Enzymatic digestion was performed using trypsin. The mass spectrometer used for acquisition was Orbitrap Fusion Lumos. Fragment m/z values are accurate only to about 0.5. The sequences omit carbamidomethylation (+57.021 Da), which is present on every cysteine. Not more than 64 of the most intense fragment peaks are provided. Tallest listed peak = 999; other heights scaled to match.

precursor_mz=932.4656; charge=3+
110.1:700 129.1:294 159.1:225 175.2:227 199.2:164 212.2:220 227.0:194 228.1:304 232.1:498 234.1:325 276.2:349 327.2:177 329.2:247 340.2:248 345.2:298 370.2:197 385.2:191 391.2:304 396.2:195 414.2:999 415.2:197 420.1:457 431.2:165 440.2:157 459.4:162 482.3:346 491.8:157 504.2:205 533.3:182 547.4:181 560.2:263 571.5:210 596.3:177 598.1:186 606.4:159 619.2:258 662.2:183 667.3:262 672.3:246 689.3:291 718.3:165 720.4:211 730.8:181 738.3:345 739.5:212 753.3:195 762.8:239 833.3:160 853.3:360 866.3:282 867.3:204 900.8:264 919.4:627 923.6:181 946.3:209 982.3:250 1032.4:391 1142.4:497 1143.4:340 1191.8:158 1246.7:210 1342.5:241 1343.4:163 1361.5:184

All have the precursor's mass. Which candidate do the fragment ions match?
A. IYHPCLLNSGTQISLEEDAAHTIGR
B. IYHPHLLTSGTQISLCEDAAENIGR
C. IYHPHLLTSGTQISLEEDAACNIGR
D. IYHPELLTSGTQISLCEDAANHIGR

D. Per candidate, the matched b and y ions number 7 for A, 11 for B, 11 for C and 19 for D.

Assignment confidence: 0.99
Peak identities: 175.2 (y(1)+); 232.1 (y(2)+); 345.2 (y(3)+); 482.3 (y(4)+); 596.3 (y(5)+); 667.3 (y(6)+); 738.3 (y(7)+); 853.3 (y(8)+); 982.3 (y(9)+); 491.8 (y(9)++); 1142.4 (y(10)+); 1342.5 (y(12)+); 672.3 (y(12)++); 1191.8 (y(22)++); 414.2 (b(3)+); 753.3 (b(6)+); 866.3 (b(7)+); 327.2 (y(3)-H2O+); 720.4 (y(7)-H2O+); 396.2 (b(3)-H2O+); 718.3 (b(13)-H2O++); 110.1 (immonium H); 415.2 (b(3)+ iso1); 739.5 (y(7)+ iso1); 1143.4 (y(10)+ iso1); 1343.4 (y(12)+ iso1)